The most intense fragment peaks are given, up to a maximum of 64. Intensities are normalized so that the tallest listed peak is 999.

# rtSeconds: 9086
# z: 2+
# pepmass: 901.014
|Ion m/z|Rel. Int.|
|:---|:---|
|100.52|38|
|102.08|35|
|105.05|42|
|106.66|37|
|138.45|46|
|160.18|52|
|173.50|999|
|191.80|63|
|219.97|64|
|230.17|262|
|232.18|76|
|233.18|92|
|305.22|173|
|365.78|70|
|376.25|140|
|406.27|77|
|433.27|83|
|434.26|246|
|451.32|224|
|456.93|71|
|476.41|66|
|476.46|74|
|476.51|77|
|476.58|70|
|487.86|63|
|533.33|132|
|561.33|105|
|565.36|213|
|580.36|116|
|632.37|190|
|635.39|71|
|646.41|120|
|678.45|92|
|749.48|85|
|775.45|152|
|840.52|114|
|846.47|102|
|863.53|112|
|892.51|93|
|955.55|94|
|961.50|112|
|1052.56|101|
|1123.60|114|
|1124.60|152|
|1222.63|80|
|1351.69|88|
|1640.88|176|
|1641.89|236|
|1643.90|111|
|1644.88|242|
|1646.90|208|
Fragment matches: 451.32 -> y1, 565.36 -> y3, 678.45 -> y4, 749.48 -> y5, 863.53 -> y6, 434.26 -> b1, 533.33 -> b2, 646.41 -> b3, 775.45 -> b4, 1052.56 -> b6, 1123.60 -> b7, 406.27 -> a1, 892.51 -> prec-NH3++, 305.22 -> cleaved tag, 1124.60 -> b7 13C
Proposed sequence: [TMTpro]-EVLEYNALGGK[TMTpro] 0.90
Formula: C69[13C]14H135N15[15N]4O24; Theoretical neutral mass: 1800.0278 Da; Share of listed intensity explained: 31%; Bond coverage: 9 of 10; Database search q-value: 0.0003; Observed mass: 1800.013 Da

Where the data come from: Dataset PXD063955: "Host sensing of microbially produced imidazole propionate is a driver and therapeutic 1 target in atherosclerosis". Derived from Mus musculus. Digestion protease: trypsin. Setup: Orbitrap Fusion, HCD.